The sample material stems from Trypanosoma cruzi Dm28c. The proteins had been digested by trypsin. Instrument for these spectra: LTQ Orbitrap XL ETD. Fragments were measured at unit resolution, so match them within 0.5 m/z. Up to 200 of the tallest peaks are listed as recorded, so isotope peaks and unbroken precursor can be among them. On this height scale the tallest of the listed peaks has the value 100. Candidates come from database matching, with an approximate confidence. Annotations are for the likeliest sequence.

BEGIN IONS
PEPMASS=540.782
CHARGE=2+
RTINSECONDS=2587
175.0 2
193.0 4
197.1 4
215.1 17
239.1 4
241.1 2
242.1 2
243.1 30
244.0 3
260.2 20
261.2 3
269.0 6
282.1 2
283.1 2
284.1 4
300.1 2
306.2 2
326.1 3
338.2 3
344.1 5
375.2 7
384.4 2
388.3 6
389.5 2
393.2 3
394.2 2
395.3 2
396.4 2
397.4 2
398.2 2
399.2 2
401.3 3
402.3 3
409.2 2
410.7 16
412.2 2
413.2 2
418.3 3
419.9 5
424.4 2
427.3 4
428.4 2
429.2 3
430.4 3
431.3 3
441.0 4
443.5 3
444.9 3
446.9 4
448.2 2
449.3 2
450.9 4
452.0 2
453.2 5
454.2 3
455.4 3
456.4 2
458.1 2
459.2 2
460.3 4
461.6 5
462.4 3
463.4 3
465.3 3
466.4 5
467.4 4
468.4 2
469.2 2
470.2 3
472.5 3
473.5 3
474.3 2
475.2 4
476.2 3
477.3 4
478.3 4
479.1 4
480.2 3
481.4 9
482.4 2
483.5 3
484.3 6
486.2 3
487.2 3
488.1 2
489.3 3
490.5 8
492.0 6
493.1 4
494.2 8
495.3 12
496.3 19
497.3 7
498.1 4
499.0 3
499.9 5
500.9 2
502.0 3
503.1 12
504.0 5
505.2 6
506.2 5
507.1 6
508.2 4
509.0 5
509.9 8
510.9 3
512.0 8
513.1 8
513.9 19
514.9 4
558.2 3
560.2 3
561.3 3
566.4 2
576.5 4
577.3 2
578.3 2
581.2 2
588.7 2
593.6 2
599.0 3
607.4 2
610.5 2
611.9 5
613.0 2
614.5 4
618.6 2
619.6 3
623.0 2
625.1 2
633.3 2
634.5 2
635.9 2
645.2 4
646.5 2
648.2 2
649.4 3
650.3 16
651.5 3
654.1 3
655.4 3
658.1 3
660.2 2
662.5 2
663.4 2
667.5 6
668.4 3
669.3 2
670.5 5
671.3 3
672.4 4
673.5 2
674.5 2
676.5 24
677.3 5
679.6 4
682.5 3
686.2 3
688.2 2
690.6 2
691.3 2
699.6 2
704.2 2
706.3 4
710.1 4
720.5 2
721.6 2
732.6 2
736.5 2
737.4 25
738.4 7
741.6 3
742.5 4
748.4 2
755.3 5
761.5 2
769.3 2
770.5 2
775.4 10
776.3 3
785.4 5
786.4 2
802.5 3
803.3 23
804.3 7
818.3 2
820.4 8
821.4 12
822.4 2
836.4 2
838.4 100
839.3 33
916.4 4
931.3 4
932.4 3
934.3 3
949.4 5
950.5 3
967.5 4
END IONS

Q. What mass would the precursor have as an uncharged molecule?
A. Evaluating 2 × (m/z − 1.00728) gives 1079.549 Da.

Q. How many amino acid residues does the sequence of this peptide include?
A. A total of 9 residues.

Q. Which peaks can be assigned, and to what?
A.
y2 +LK 260.2
y3 +D 375.2
y5 +FQ 650.3
y6 +S 737.4
y7 +T 838.4
y8 +E 967.5
b2 +LE 243.1
b3 +T 344.1
b4 +S 431.3
b5 +F 578.3
b6 +Q 706.3
b7 +D 821.4
y7-H2O++ 410.7
b4-H2O 413.2
b7-H2O 803.3
b8-H2O 916.4
a2 215.1
y5 iso1 651.5
y6 iso1 738.4
b7 iso1 822.4
y7 iso1 839.3

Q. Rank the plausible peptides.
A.
1. LETSFQDLK (99%)

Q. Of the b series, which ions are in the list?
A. b2, b3, b4, b5, b6 and b7.

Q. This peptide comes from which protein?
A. Tricarboxylate carrier (TCDM_06214, V5BCG0), residues 303 to 311.

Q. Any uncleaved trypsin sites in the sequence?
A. There are none.

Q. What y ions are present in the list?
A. y2, y3, y5, y6, y7 and y8.